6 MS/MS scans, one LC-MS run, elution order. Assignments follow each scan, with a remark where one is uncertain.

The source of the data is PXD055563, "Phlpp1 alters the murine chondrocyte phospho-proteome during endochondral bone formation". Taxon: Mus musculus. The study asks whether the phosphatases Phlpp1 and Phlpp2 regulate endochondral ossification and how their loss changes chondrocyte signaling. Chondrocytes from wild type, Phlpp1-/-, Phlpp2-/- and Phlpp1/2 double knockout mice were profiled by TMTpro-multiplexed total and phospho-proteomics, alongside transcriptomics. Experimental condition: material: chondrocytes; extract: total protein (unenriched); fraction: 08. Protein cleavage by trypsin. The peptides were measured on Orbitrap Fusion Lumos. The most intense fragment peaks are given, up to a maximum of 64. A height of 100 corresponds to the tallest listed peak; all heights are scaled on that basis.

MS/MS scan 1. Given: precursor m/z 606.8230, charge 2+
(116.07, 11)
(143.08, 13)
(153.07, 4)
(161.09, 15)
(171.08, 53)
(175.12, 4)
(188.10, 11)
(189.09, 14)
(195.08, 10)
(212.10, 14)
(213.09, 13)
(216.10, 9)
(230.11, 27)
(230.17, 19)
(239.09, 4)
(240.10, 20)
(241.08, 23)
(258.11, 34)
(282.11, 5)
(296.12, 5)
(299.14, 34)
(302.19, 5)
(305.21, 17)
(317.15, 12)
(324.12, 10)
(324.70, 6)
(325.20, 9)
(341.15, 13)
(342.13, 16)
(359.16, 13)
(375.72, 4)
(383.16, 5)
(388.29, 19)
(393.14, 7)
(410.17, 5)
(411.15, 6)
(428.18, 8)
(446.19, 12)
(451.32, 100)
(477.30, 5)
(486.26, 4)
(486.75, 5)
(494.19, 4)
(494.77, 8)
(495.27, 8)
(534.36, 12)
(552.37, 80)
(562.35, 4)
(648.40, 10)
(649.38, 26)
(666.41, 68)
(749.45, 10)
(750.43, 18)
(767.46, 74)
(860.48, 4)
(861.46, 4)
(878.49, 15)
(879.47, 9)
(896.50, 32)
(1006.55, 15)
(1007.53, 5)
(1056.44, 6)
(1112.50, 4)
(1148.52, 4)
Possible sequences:
#1 STQETNTK(+304.21): confident
Theoretical neutral mass: 1211.6318 Da
Share of listed intensity explained: 75%
Annotated peaks:
m/z 161.09: a2
m/z 171.08: b2-H2O
m/z 188.10: internal-TN-CO
m/z 189.09: b2
m/z 212.10: internal-TQ-H2O
m/z 216.10: internal-TN
m/z 230.11: internal-TQ
m/z 240.10: internal-QE-H2O
m/z 258.11: internal-QE
m/z 299.14: b3-H2O
m/z 305.21: whole tag
m/z 317.15: b3
m/z 341.15: internal-TQE-H2O
m/z 359.16: internal-TQE
m/z 375.72: y4-NH3 2+
m/z 428.18: b4-H2O
m/z 446.19: b4
m/z 451.32: y1
m/z 534.36: y2-H2O
m/z 552.37: y2
m/z 648.40: y3-H2O
m/z 649.38: y3-NH3
m/z 666.41: y3
m/z 749.45: y4-H2O
m/z 750.43: y4-NH3
m/z 767.46: y4
m/z 878.49: y5-H2O
m/z 879.47: y5-NH3
m/z 896.50: y5
m/z 1006.55: y6-H2O
m/z 1007.53: y6-NH3

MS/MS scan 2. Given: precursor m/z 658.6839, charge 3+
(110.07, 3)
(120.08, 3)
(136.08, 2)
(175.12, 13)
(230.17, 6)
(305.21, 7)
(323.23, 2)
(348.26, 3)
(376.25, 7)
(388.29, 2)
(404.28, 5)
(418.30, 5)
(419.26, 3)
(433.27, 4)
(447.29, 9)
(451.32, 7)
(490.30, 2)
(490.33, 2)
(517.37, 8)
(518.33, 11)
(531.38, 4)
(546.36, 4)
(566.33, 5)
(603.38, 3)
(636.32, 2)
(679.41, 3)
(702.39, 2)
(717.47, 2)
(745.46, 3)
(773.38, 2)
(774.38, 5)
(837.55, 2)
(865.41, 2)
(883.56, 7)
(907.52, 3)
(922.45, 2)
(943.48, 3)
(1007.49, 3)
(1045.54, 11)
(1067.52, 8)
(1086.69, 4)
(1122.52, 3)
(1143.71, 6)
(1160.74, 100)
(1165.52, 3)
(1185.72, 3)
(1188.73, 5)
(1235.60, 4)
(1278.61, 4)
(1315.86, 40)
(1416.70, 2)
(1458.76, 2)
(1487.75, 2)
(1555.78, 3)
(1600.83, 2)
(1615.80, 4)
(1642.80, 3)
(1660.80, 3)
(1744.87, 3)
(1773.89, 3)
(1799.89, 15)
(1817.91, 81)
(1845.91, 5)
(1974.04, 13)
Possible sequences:
#1 (+304.21)-NFILDQTNVSAAAQR and a sodium ion in place of a proton (+21.982 Da), position not fixed by the fragments: possible
Annotated peaks:
m/z 120.08: imm F
m/z 175.12: y1
m/z 305.21: whole tag
m/z 419.26: b1
m/z 566.33: b2
m/z 679.41: b3
m/z 702.39: y7
m/z 1045.54: y10
m/z 1165.52: y11-NH3
m/z 1278.61: y12-NH3
m/z 1458.76: b10
m/z 1555.78: y14
m/z 1600.83: b12
m/z 1974.04: prec

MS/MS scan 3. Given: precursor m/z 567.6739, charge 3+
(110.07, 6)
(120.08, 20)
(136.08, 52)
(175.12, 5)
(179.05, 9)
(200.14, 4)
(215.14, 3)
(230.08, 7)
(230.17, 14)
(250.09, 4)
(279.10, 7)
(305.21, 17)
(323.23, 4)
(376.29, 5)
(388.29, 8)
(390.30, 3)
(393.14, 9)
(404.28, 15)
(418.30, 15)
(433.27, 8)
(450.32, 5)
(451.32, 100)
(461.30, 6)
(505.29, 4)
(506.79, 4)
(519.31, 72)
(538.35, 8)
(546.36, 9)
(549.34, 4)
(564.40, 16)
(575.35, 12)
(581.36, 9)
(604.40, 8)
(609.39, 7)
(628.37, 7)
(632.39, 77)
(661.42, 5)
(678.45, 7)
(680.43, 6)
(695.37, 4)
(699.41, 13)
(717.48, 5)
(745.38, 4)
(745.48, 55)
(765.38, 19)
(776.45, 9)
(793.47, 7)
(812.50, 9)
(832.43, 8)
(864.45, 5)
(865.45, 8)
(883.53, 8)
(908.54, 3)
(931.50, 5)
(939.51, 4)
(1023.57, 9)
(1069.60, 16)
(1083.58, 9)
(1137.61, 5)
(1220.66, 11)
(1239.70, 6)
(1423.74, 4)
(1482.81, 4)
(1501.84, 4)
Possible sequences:
#1 (+304.21)-VDILYN(+0.98)NIK(+304.21): confident
Theoretical neutral mass: 1700.0006 Da
Share of listed intensity explained: 60%
Annotated peaks:
m/z 136.08: imm Y
m/z 230.08: internal-N(+0.98)N
m/z 279.10: internal-YN(+0.98)
m/z 305.21: whole tag
m/z 376.29: a1
m/z 393.14: internal-YN(+0.98)N
m/z 404.28: b1
m/z 451.32: y1
m/z 519.31: b2
m/z 564.40: y2
m/z 604.40: a3
m/z 632.39: b3
m/z 661.42: y3-NH3
m/z 678.45: y3
m/z 717.48: a4
m/z 745.48: b4
m/z 776.45: y4-NH3
m/z 793.47: y4
m/z 908.54: b5
m/z 939.51: y5-NH3
m/z 1023.57: b6
m/z 1137.61: b7

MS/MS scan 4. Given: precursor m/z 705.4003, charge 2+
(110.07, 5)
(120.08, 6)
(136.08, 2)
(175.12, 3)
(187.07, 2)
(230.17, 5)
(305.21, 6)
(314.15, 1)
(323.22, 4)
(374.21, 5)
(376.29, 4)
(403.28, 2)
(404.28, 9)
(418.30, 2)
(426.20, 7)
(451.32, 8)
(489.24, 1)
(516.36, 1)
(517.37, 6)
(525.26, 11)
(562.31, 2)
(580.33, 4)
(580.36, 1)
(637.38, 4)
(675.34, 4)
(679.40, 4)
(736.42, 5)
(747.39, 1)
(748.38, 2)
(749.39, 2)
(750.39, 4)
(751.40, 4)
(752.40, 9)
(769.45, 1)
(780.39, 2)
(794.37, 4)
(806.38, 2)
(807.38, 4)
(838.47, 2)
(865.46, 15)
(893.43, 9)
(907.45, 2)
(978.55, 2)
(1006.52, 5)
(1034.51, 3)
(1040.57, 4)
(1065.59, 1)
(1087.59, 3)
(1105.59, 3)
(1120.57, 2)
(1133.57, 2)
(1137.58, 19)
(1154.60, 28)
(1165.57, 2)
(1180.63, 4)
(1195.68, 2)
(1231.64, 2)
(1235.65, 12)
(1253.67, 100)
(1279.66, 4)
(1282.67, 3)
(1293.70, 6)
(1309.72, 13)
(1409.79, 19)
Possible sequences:
#1 (+304.21)-VLPGVDALSNV and a sodium ion in place of a proton (+21.982 Da), position not fixed by the fragments: possible
Annotated peaks:
m/z 305.21: whole tag
m/z 376.29: a1
m/z 404.28: b1
m/z 517.37: b2
m/z 893.43: y9
m/z 1006.52: y10
m/z 1409.79: prec

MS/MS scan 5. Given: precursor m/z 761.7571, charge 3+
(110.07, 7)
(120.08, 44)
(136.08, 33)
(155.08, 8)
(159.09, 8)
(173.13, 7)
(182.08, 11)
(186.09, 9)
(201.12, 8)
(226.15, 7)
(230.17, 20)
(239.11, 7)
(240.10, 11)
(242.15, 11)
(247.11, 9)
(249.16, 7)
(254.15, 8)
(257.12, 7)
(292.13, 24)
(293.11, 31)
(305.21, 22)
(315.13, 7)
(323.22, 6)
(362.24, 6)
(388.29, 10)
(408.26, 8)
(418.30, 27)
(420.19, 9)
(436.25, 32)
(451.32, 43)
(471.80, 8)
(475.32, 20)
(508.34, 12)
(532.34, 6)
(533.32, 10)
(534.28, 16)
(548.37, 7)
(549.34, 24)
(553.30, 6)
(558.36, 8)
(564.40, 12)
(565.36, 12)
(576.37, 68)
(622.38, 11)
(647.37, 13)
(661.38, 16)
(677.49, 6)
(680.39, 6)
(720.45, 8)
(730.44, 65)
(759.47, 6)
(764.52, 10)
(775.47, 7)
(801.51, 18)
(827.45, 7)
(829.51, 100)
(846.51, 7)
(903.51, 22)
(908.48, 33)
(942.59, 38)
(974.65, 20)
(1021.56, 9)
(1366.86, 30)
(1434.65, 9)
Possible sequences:
#1 (+304.21)-GLTPGVIYEGQLISIQQY: probable
Theoretical neutral mass: 2282.2483 Da
Share of listed intensity explained: 43%
Annotated peaks:
m/z 136.08: imm Y
m/z 182.08: y1
m/z 254.15: internal-PGV
m/z 292.13: y2-H2O
m/z 293.11: y2-NH3
m/z 305.21: whole tag
m/z 315.13: internal-EGQ
m/z 362.24: b1
m/z 420.19: y3-H2O
m/z 475.32: b2
m/z 548.37: a3
m/z 558.36: b3-H2O
m/z 576.37: b3
m/z 730.44: b5
m/z 801.51: a6
m/z 829.51: b6
m/z 942.59: b7

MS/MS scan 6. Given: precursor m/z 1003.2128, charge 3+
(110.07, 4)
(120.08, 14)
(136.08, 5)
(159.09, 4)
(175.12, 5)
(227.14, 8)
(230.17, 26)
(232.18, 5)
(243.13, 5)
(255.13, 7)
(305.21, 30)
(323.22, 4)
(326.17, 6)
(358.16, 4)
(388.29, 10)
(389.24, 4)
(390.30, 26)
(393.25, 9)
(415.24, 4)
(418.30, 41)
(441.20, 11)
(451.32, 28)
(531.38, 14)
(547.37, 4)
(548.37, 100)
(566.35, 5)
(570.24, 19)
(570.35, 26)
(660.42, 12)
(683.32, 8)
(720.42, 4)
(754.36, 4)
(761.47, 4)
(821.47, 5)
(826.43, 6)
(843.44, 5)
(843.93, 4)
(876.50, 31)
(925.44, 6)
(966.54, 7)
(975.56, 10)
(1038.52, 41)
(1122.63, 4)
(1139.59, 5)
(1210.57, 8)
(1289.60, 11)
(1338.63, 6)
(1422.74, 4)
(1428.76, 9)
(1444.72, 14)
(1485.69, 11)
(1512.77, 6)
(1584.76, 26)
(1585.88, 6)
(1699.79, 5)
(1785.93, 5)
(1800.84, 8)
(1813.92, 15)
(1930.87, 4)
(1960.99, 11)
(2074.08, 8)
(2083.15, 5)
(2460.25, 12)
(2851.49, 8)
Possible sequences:
#1 (+304.21)-ILETDVFQGDIQQFLITGDPK(+304.21) + a sodium ion in place of a proton (+21.982 Da) (site open): probable
Annotated peaks:
m/z 120.08: imm F
m/z 243.13: internal-LE
m/z 305.21: whole tag
m/z 390.30: a1
m/z 418.30: b1
m/z 451.32: y1
m/z 531.38: b2
m/z 548.37: y2
m/z 660.42: b3
m/z 720.42: y4
m/z 761.47: b4
m/z 821.47: y5
m/z 876.50: b5
m/z 975.56: b6
m/z 1122.63: b7
m/z 1444.72: b10
m/z 1785.93: a13
m/z 1813.92: b13
m/z 1960.99: b14
m/z 2074.08: b15
m/z 2460.25: b19